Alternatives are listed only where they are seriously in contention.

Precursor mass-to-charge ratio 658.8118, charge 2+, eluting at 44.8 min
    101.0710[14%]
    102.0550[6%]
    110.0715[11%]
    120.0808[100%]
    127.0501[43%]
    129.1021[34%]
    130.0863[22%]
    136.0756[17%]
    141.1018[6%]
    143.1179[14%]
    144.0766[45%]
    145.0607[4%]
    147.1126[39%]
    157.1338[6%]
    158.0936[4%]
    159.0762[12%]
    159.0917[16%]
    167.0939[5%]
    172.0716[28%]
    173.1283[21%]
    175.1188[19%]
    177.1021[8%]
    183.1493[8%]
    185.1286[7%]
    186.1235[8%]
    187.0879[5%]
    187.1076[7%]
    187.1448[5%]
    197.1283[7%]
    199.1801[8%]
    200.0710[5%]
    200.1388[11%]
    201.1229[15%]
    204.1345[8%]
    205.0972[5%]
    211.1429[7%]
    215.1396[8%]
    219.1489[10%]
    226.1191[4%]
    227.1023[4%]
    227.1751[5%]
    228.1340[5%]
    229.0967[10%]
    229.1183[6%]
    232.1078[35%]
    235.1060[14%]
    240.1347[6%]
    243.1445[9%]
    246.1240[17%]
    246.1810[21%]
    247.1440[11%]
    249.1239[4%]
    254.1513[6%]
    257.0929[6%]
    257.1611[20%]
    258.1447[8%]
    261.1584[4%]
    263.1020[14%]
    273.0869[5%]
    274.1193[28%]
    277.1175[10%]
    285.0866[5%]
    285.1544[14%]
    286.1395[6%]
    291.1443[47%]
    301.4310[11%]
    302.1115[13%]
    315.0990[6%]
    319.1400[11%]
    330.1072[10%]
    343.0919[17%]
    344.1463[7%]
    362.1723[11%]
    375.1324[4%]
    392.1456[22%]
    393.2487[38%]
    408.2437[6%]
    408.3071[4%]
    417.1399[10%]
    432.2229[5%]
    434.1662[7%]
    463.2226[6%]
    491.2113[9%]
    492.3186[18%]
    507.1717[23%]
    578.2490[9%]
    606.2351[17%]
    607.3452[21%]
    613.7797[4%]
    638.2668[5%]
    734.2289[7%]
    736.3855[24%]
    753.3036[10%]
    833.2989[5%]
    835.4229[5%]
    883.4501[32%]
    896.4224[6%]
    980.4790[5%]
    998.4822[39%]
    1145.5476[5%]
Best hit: [Carbamidomethyl]-NFDFEDVFVK
Reliability: leaning
Close rivals: none in contention
Peak labels: imm. F at 120.0808, a2 at 291.1443, a1 at 144.0766, y8 at 998.4822, y1 at 147.1126, y3 at 393.2487, y1-H2O at 129.1021, y7 at 883.4501, b1 at 172.0716, y6 at 736.3855, int DFED at 507.1717, y1-NH3 at 130.0863, int DFE at 392.1456, y2 at 246.1810, y5 at 607.3452, y4 at 492.3186, b2-NH3 at 302.1115, int DVF at 362.1723, b2 at 319.1400, b3-NH3 at 417.1399, int FEDV at 491.2113, int EDV at 344.1463, b3 at 434.1662, imm. E at 102.0550, y9 at 1145.5476, y8-H2O at 980.4790

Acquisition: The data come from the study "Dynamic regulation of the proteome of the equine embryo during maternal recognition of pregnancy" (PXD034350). Sample origin: Equus caballus. Recorded for this sample: material: embryo (conceptus). enzyme=trypsin. Fragmentation: HCD; instrument: Q Exactive HF.